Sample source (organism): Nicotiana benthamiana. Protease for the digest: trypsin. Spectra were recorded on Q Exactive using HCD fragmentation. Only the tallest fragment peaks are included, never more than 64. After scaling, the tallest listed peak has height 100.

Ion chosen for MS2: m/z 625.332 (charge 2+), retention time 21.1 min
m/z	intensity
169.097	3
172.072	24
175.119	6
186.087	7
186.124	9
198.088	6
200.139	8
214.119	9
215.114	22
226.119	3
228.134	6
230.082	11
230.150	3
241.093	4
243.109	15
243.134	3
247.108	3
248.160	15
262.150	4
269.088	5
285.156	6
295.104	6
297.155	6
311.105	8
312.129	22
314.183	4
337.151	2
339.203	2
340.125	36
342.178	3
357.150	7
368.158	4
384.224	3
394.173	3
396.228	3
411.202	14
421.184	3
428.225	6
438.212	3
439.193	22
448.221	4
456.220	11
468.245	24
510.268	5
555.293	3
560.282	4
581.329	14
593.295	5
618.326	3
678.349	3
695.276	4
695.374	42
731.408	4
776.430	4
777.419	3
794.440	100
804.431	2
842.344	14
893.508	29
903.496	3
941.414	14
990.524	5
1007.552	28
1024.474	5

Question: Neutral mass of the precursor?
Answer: The m/z less the proton mass (1.00728), all multiplied by 2, is 1248.649 Da.

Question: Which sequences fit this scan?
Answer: GGGANVVNLGYTK
Conf.: 99%
Other contenders: nothing close

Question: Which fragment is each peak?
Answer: 172.072 (b3); 186.087 (int. AN); 186.124 (int. NV-CO); 200.139 (int. NL-CO); 214.119 (int. NV); 215.114 (a4); 228.134 (int. NL); 230.150 (y2-H2O); 243.109 (b4); 248.160 (y2); 285.156 (int. ANV); 340.125 (b5-NH3); 342.178 (int. GANV); 357.150 (b5); 384.224 (int. ANVV); 428.225 (a6); 438.212 (b6-H2O); 439.193 (b6-NH3); 448.221 (int. NLGY); 456.220 (b6); 468.245 (y4); 555.293 (b7); 581.329 (y5); 678.349 (y6-NH3); 695.374 (y6); 776.430 (y7-H2O); 777.419 (y7-NH3); 794.440 (y7); 893.508 (y8); 990.524 (y9-NH3); 1007.552 (y9)

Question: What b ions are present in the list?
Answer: b3, b4, b5, b6 and b7.

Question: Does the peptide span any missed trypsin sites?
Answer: No.

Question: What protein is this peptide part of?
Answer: Aquaporin PIP1-7 (LOC104214749, A0A1U7V8P7, Nicotiana sylvestris), residues 162 to 174 (shared; other genes: 5).